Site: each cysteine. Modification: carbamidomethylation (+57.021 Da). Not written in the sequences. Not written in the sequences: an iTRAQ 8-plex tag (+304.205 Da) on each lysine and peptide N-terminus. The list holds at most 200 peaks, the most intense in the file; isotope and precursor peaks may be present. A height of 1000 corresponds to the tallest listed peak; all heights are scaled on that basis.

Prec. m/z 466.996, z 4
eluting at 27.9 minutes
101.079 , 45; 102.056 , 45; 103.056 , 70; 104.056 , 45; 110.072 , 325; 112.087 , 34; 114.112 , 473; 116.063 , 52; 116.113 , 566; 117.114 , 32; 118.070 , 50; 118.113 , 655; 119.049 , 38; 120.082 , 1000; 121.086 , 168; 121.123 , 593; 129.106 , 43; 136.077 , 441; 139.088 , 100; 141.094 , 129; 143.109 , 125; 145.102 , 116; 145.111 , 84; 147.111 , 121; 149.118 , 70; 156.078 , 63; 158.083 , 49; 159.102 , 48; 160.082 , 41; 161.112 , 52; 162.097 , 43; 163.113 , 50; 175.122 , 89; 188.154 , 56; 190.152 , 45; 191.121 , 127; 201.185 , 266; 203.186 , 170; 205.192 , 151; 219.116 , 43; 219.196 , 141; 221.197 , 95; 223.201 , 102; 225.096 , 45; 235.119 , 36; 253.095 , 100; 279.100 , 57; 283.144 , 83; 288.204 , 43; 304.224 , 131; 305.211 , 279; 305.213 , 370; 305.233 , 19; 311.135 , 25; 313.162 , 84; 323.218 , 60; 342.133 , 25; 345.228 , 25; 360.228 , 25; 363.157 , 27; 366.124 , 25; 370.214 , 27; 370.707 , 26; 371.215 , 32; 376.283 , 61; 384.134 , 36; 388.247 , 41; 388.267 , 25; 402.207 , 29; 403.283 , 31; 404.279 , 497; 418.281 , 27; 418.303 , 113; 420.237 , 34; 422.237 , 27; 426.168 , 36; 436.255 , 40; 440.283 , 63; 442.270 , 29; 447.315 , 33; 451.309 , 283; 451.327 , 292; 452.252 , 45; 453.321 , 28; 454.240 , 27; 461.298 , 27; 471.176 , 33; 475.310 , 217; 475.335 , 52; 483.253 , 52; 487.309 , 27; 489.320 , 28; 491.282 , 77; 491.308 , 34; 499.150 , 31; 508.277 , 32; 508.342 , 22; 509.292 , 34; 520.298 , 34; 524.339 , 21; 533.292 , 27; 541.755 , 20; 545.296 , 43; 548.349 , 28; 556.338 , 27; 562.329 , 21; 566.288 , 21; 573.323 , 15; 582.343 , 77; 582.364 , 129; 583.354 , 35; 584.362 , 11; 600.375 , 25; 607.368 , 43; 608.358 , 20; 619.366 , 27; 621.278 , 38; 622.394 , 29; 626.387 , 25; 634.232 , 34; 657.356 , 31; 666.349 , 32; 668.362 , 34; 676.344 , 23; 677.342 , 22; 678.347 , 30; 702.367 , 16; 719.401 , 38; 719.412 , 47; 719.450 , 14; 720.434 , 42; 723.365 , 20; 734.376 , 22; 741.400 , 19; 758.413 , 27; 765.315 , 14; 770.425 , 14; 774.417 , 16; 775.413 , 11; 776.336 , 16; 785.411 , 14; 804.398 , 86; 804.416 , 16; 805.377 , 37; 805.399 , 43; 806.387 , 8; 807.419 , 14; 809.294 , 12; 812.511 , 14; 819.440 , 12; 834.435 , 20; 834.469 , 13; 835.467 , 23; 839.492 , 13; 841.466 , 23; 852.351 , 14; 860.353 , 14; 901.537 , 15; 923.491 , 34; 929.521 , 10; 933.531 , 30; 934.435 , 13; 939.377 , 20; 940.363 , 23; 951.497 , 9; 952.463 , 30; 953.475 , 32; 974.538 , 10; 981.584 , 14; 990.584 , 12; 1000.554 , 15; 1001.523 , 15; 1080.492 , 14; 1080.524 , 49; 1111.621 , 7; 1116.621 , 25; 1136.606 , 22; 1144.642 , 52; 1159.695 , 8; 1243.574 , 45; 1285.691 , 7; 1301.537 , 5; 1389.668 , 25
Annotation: imm M = 104.06; imm H = 110.07; reporter = 114.11; reporter = 116.11; reporter = 117.11; reporter = 118.11; reporter = 121.12; imm Y = 136.08; cleaved tag = 305.21; a1 = 376.28; internal MDH = 384.13; b1 = 404.28; internal FYD = 426.17; a2 = 447.32; y1 = 451.33; b2 = 475.31; y5²⁺ = 483.25; y2 = 582.36; b3 = 622.39; y3 = 719.41; y4 = 834.47; y6 = 1080.52; y7 = 1243.57
Suggested sequence: VAFYDMDHMK - secure
Mods: only the fixed ones | Chemical formula: C70[13C]14H129N19[15N]2O22S2 | Calculated monoisotopic mass: 1863.9473 Da | Explained intensity: 38% | Bonds covered: 9 of 9 | Protein: RING-type E3 ubiquitin transferase (TRIM36, A0ABI7Z792) | Protein positions: 894-903 | Observed mass: 1863.955 Da | Order not shown by the fragments: none

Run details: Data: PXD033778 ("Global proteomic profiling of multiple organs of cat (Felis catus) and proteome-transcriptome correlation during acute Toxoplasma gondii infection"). Species: Felis catus. Protease for the digest: trypsin. Recorded on TripleTOF 5600.